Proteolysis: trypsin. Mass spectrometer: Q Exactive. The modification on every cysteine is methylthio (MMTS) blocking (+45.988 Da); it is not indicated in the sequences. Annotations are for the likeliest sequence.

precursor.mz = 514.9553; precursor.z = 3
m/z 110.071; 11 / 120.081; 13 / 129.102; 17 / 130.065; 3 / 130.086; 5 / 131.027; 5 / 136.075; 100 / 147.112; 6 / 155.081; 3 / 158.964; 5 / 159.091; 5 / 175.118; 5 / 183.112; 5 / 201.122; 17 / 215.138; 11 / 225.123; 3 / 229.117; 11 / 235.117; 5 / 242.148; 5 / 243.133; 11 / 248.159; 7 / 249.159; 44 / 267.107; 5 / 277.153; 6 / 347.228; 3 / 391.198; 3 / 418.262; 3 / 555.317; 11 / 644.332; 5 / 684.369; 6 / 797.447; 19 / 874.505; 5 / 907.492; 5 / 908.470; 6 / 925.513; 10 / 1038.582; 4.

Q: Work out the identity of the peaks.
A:
147.112	y1
248.159	y2
347.228	y3
418.262	y4
555.317	y5
684.369	y6
797.447	y7
925.513	y8
1038.582	y9
277.153	b2
129.102	y1-H2O
130.086	y1-NH3
201.122	y4-NH3 2+
907.492	y8-H2O
908.470	y8-NH3
249.159	a2
215.138	int. LE-CO
225.123	int. LE-H2O
229.117	int. EV
242.148	int. IQ
243.133	int. LE
267.107	int. EH
110.071	imm H
136.075	imm Y

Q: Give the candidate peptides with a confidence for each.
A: {"YLEVIQLEHAVTK": "very strong, 99%"}